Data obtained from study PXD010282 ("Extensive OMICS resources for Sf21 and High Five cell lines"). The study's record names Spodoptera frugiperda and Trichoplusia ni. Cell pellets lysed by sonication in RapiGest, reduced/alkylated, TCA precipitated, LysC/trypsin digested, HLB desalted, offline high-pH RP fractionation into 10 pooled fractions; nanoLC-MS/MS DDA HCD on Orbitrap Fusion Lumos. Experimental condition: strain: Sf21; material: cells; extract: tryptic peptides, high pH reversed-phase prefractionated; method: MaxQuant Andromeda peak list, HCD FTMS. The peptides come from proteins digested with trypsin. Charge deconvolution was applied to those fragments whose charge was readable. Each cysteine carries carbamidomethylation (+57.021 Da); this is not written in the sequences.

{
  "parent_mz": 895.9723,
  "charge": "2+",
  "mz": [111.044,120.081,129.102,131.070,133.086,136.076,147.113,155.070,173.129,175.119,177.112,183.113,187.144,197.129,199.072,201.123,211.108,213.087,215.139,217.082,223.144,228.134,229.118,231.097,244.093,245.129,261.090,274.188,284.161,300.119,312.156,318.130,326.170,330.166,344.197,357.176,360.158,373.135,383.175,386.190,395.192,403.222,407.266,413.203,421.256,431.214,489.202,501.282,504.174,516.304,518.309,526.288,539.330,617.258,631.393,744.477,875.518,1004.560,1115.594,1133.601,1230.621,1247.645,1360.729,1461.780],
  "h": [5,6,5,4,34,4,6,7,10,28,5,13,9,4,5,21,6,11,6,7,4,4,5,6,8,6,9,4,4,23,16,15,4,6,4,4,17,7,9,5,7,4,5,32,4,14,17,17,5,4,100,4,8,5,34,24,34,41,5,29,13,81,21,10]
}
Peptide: LSETINEEMLLPFVR
Estimated confidence: 0.99
Monoisotopic mass: 1789.9284 Da | Backbone bonds with an ion: 13 of 14 | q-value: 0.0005 | Precursor neutral mass: 1789.930 Da | Order not shown by the fragments: L1-S2
Peak assignments:
- y1, 175.12
- y2, 274.19
- y3, 421.26
- y4, 518.31
- y5, 631.39
- y6, 744.48
- y7, 875.52
- y8, 1004.56
- y9, 1133.60
- y10, 1247.65
- y11, 1360.73
- y12, 1461.78
- b2, 201.12
- b3, 330.17
- b4, 431.21
- y4-NH3, 501.28
- y9-H2O, 1115.59
- y10-NH3, 1230.62
- b2-H2O, 183.11
- b3-H2O, 312.16
- b4-H2O, 413.20
- b5-H2O, 526.29
- a2, 173.13
- internal-TI-CO, 187.14
- internal-TI-H2O, 197.13
- internal-SE-H2O, 199.07
- internal-ET-H2O, 213.09
- internal-TI, 215.14
- internal-SE, 217.08
- internal-IN, 228.13
- internal-ET, 231.10
- internal-NE, 244.09
- internal-PF, 245.13
- internal-EM, 261.09
- internal-SET-H2O, 300.12
- internal-SET, 318.13
- internal-PFV, 344.20
- internal-INE, 357.18
- internal-NEE, 373.14
- internal-NEEM, 504.17
- immonium F, 120.08